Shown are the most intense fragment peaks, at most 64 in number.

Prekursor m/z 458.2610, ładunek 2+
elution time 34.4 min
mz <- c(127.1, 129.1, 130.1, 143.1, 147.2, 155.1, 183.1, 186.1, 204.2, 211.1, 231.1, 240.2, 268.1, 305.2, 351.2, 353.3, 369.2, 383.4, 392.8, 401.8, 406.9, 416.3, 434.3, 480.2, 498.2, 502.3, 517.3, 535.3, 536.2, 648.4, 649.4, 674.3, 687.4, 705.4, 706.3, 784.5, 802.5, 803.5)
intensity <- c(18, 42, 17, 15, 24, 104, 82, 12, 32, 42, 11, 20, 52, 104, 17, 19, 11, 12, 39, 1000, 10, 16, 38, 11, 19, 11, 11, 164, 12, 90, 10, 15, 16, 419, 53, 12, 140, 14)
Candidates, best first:
1. LPGITETGK 0.99
PTMs: none
Elemental formula: C40H70N10O14
Precursor error: +0.2 ppm
Share of listed intensity explained: 86%
Bonds covered: 8 of 8
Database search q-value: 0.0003
Neutral mass: 914.507 Da
Ion assignments: 401.8 y8 2+ | 705.4 y7 | 535.3 y5 | 802.5 y8 | 305.2 y3 | 648.4 y6 | 183.1 a2 | 706.3 y7 iso1 | 268.1 b3 | 129.1 y1-H2O | 211.1 b2 | 392.8 y8-H2O 2+ | 434.3 y4 | 204.2 y2 | 147.2 y1 | 803.5 y8 iso1 | 536.2 y5 iso1 | 649.4 y6 iso1

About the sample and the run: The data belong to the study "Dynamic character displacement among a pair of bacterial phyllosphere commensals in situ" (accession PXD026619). The study's record names Rhizobium sp. Leaf68 and Sphingomonas sp. Leaf257. Cleavage enzyme: trypsin. Mass spectrometer: Orbitrap Fusion. Fragmentation method: HCD. Expect fragment mass errors of up to 0.5 m/z.